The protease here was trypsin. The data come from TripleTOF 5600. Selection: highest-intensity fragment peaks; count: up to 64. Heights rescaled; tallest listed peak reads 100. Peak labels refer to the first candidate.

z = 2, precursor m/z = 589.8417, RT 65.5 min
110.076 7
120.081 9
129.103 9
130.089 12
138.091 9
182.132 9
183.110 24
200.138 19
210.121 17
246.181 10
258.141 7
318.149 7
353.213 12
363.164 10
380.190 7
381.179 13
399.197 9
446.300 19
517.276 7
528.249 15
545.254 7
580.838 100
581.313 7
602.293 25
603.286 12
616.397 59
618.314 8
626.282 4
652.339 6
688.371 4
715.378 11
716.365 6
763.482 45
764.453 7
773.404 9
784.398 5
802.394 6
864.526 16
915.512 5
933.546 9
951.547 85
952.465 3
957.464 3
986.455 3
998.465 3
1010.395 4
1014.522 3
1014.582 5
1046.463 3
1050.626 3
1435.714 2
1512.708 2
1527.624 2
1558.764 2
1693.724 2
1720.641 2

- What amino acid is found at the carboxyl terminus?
  It is lysine (K).

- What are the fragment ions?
  * 246.181 = y2 +VK
* 446.300 = y4 +SL
* 616.397 = y6 +GL
* 763.482 = y7 +F
* 864.526 = y8 +T
* 951.547 = y9 +S
* 1050.626 = y10 +V
* 129.103 = y1-H2O
* 130.089 = y1-NH3
* 933.546 = y9-H2O
* 210.121 = b2-H2O
* 399.197 = b4-NH3
* 602.293 = b6-H2O
* 603.286 = b6-NH3
* 715.378 = b7-H2O
* 716.365 = b7-NH3
* 802.394 = b8-H2O
* 915.512 = b9-H2O
* 1014.582 = b10-H2O
* 200.138 = a2
* 580.838 = precursor-H2O^2
* 120.081 = F immonium

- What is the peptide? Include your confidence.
  * QVSTFGLSLVK: very strong, 99%